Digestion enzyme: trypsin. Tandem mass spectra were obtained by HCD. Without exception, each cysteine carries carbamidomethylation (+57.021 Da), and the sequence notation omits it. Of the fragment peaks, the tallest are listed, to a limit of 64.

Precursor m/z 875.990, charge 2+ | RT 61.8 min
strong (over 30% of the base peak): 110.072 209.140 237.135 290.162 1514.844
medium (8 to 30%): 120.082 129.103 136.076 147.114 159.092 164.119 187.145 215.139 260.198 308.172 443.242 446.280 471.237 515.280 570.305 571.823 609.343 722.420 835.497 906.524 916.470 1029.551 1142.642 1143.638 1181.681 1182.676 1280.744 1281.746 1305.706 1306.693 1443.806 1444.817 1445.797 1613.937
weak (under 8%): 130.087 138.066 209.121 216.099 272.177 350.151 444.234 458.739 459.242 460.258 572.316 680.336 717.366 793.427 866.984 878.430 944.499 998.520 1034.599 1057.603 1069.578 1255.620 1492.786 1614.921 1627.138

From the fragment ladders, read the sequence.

Converting the precursor at m/z 875.990 (2+) to neutral mass gives 1749.965 Da.

The y ladder begins at 19.018 (water plus a proton) and is read from the C-terminus:
y1 147.114: +128.096 = K
y2 260.198: +113.084 = L/I
y3 446.280: +186.082 = W
y4 609.343: +163.063 = Y
y5 722.420: +113.077 = L/I
y 1034.599: +312.179 = an unassigned stretch
y 1181.681: +147.082 = F
y 1280.744: +99.063 = V
y 1443.806: +163.062 = Y
y 1514.844: +71.038 = A
Gap from the last y ion to MH+: 236.13 = perhaps H + V (order unknown)

Here is the b series, read from the N-terminus and starting from a proton (1.007):
b2 237.135: +236.128 = perhaps H + V (order unknown)
b3 308.172: +71.037 = A
b4 471.237: +163.065 = Y
b5 570.305: +99.068 = V
b6 717.366: +147.061 = F
b8 916.470: +199.104 = perhaps A + Q (order unknown)
b9 1029.551: +113.081 = L/I
b10 1142.642: +113.091 = L/I
b11 1305.706: +163.064 = Y
Going from the last b ion to the whole peptide (MH+ minus water): 427.26 = an unassigned stretch

That gives (236.128 Da)AYVF(199.104 Da)LLYWLK; these steps do not settle the rest. Leu and Ile weigh the same, so both are written L.

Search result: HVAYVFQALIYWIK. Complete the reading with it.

236.128 Da is HV, whose residues add up to 236.127.
199.104 Da is QA, whose residues add up to 199.096.
Total: 1749.961 Da calculated, 1749.965 Da from the precursor.

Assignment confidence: 99%
Peak annotations: immonium H 110.072, immonium F 120.082, y1-H2O 129.103, y1-NH3 130.087, immonium Y 136.076, y1 147.114, immonium W 159.092, a2 209.140, b2 237.135, y2 260.198, b3-H2O 290.162, b3 308.172, internal YW 350.151, a4 443.242, y3 446.280, b8++ 458.739, internal FQAL 460.258, b4 471.237, b9++ 515.280, b5 570.305, b10++ 571.823, y4 609.343, b6 717.366, y5 722.420, prec-H2O++ 866.984, b8 916.470, b9 1029.551, y8 1034.599, b10 1142.642, b10 isotope 1143.638, y9 1181.681, y9 isotope 1182.676, y10 1280.744, y10 isotope 1281.746, b11 1305.706, y11 1443.806, y11 isotope 1444.817, y12 1514.844